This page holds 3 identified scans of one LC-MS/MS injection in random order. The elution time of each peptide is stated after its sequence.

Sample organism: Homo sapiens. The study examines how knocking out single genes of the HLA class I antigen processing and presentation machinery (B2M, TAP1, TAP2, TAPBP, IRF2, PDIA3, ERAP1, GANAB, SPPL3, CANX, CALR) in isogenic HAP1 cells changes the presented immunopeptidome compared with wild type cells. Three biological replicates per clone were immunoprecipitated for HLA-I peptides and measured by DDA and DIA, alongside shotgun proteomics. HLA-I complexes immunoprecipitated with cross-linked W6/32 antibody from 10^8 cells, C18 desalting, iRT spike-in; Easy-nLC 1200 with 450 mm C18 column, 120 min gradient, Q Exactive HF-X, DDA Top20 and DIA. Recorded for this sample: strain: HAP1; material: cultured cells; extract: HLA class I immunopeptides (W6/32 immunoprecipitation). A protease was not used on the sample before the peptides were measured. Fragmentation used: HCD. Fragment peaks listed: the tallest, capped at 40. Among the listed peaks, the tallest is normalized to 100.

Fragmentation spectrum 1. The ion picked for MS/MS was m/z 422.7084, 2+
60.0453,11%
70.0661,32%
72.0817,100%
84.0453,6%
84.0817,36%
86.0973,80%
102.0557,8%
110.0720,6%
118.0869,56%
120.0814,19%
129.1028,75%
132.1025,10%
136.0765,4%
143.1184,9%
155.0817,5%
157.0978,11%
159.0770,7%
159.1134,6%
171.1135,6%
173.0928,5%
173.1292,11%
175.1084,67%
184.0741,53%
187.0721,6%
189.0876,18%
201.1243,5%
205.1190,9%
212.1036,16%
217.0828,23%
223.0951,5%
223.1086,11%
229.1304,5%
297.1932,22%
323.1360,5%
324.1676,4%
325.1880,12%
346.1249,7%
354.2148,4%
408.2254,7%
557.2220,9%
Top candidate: SEEPGGIGV, near certain
Interpreted peaks:
- y1, 118.0869
- y2, 175.1084
- b2, 217.0828
- b3, 346.1249
- b6, 557.2220
- y2-H2O, 157.0978
- a1, 60.0453
- a2, 189.0876
- internal GI-CO, 143.1184
- internal PG, 155.0817
- internal GI, 171.1135
- internal PGG, 212.1036
- internal PGGI, 325.1880
- imm P, 70.0661
- imm V, 72.0817
- imm E-H2O, 84.0453
- imm L/I, 86.0973
- imm E, 102.0557
RT: 59.6 min

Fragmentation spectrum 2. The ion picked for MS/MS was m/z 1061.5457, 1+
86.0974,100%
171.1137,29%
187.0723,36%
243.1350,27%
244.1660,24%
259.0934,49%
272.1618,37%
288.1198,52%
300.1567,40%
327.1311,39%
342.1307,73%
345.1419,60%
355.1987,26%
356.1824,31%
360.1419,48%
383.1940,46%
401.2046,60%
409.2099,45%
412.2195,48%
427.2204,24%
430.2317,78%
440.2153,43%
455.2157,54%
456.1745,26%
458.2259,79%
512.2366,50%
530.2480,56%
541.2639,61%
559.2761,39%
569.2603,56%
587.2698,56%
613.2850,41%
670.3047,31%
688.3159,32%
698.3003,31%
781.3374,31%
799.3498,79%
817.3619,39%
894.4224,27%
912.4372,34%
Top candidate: GETGIEETIL, near certain
Interpreted peaks:
- b2, 187.0723
- b3, 288.1198
- b4, 345.1419
- b5, 458.2259
- b6, 587.2698
- b8, 817.3619
- b5-H2O, 440.2153
- b6-H2O, 569.2603
- b7-H2O, 698.3003
- b8-H2O, 799.3498
- b9-H2O, 912.4372
- a5, 430.2317
- a6, 559.2761
- internal TGI, 272.1618
- internal GIE, 300.1567
- internal EET-H2O, 342.1307
- internal EET, 360.1419
- internal ETGI, 401.2046
- imm L/I, 86.0974
RT: 89.0 min

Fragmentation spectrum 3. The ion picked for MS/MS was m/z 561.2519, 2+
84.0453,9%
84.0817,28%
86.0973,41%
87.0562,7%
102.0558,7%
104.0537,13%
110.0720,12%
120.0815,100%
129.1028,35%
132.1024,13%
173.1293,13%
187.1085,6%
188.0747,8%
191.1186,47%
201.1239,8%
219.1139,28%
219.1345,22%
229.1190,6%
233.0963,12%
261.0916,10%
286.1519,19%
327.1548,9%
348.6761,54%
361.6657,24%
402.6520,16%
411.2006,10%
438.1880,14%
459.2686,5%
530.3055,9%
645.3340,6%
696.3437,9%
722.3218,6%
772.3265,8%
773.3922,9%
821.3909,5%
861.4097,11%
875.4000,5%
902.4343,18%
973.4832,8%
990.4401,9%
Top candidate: METDDAGNRL, near certain
Interpreted peaks:
- y1, 132.1024
- y4, 459.2686
- y5, 530.3055
- y6, 645.3340
- y8, 861.4097
- b2, 261.0916
- a2, 233.0963
- imm E-H2O, 84.0453
- imm L/I, 86.0973
- imm N, 87.0562
- imm E, 102.0558
- imm M, 104.0537
RT: 37.6 min